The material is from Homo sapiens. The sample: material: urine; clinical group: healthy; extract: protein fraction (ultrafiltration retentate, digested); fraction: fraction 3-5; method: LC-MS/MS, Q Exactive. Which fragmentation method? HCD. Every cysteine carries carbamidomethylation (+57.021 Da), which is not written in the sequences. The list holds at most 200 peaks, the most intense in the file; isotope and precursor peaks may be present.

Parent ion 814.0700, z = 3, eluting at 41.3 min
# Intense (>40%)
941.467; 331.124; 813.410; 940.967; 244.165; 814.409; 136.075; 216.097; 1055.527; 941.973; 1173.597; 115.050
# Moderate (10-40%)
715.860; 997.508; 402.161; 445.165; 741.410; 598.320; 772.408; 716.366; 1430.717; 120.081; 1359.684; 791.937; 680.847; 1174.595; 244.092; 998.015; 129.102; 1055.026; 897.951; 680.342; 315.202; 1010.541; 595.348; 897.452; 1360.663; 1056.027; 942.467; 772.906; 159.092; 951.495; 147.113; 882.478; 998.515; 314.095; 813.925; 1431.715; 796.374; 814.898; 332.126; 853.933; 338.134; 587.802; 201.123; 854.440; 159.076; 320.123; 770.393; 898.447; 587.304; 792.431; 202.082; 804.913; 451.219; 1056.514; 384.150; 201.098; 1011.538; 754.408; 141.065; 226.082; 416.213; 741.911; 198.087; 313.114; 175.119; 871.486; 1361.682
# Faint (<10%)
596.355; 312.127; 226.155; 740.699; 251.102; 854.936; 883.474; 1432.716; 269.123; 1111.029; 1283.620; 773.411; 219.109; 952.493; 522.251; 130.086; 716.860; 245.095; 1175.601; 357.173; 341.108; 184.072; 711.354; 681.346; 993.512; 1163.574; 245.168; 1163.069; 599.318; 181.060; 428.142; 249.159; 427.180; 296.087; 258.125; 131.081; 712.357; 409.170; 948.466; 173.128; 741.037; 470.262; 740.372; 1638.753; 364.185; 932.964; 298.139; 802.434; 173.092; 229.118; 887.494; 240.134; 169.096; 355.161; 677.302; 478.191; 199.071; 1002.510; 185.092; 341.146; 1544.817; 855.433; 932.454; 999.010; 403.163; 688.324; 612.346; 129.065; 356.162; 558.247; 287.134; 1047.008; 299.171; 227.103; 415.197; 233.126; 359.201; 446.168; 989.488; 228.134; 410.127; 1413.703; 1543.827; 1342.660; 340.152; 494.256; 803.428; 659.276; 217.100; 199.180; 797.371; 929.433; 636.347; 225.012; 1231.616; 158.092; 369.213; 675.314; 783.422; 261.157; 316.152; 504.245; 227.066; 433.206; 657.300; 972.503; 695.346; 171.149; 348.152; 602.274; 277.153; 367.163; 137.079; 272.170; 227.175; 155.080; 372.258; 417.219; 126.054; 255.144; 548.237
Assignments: 175.12 y(1) +R, 272.17 y(2) +P, 882.48 y(8), 1010.54 y(9) +Q, 1173.60 y(10) +Y, 587.30 y(10) 2+, 1359.68 y(11) +W, 680.34 y(11) 2+, 1430.72 y(12) +A, 715.86 y(12) 2+, 772.41 y(13) 2+ +L, 853.93 y(14) 2+ +Y, 897.45 y(15) 2+ +S, 940.97 y(16) 2+ +S, 159.08 b(2) +AS, 287.13 b(3) +Q, 158.09 y(1)-NH3, 255.14 y(2)-NH3, 993.51 y(9)-NH3, 1342.66 y(11)-NH3, 1413.70 y(12)-NH3, 932.45 y(16)-NH3 2+, 141.07 b(2)-H2O, 269.12 b(3)-H2O, 131.08 a(2), 298.14 internal Q[Deamidated]AP, 320.12 internal SSY-H2O, 338.13 internal SSY, 355.16 internal PGQ[Deamidated]A, 364.19 internal SYL, 451.22 internal SSYL, 136.08 immonium Y, 159.09 immonium W, 137.08 immonium Y 13C, 587.80 y(10) 2+ 13C, 680.85 y(11) 2+ 13C, 681.35 y(11) 2+ 13C2, 716.37 y(12) 2+ 13C, 772.91 y(13) 2+ 13C, 773.41 y(13) 2+ 13C2, 854.44 y(14) 2+ 13C, 854.94 y(14) 2+ 13C2, 855.43 y(14) 2+ 13C3, 883.47 y(8) 13C, 897.95 y(15) 2+ 13C, 898.45 y(15) 2+ 13C2, 932.96 y(16)-NH3 2+ 13C, 941.47 y(16) 2+ 13C, 941.97 y(16) 2+ 13C2, 942.47 y(16) 2+ 13C3, 1011.54 y(9) 13C, 1174.60 y(10) 13C, 1175.60 y(10) 13C2, 1431.72 y(12) 13C, 1432.72 y(12) 13C2
Leading candidate: ASQSVSSSYLAWYQQKPGQ[Deamidated]APR
Confidence: 0.90
Alternative assignments: ASQSVSSSYLAWYQQ[Deamidated]KPGQAPR, 0.10
The doubt is over which residue is modified.
Modified residues: deamidation on Q19 | Theoretical neutral mass: 2439.1819 Da | Precursor mass error: +2.6 ppm | Explained intensity: 38% | Bond coverage: 13 of 21 | From protein: Immunoglobulin kappa variable 3-20 (IGKV3-20, P01619) | Residues: 45-66 | Organism: Homo sapiens | Stretches of unproven order: A1-S2, S4-S6, Q15-A20